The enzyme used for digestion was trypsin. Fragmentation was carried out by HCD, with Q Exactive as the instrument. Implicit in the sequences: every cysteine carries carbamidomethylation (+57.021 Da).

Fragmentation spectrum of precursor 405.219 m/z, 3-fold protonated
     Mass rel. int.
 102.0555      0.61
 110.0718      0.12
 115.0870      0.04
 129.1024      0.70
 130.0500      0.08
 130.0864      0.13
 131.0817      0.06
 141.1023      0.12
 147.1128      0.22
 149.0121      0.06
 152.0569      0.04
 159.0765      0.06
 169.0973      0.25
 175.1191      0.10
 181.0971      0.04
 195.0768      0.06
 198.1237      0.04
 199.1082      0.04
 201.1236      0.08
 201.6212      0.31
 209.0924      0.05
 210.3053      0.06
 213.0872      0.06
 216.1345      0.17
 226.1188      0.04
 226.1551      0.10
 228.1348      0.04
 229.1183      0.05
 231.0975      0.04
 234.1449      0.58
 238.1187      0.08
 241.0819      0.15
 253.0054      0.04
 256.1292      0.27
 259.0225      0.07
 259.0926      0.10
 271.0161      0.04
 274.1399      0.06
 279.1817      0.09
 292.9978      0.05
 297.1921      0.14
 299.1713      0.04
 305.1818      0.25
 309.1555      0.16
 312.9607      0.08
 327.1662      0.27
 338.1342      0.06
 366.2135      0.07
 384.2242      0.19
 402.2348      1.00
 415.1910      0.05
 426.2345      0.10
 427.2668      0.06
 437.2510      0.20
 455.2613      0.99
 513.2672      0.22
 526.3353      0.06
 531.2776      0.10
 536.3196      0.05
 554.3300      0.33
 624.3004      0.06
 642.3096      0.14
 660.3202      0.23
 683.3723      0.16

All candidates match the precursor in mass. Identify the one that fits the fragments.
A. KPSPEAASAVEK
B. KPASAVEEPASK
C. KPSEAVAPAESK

Answer: B, KPASAVEEPASK.

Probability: 0.99
Fragment annotation: 102.06 is imm(E), 129.10 is y1-18, 130.09 is y1-17, 131.08 is int(AS-28), 141.10 is int(PA-28), 147.11 is y1, 159.08 is int(AS), 169.10 is int(PA), 201.12 is int(VE-28), 201.62 is y4^2, 216.13 is y2-18, 226.16 is b2, 228.13 is b5^2, 229.12 is int(VE), 231.10 is int(EE-28), 234.14 is y2, 238.12 is int(PAS-18), 241.08 is int(EE-18), 256.13 is int(PAS), 259.09 is int(EE), 279.18 is b3-18, 297.19 is b3, 305.18 is y3, 327.17 is int(PASA), 366.21 is b4-18, 384.22 is b4, 402.23 is y4, 426.23 is int(PASAV), 427.27 is a5, 437.25 is b5-18, 455.26 is b5, 513.27 is y5-18, 526.34 is a6, 531.28 is y5, 536.32 is b6-18, 554.33 is b6, 642.31 is y6-18, 660.32 is y6, 683.37 is b7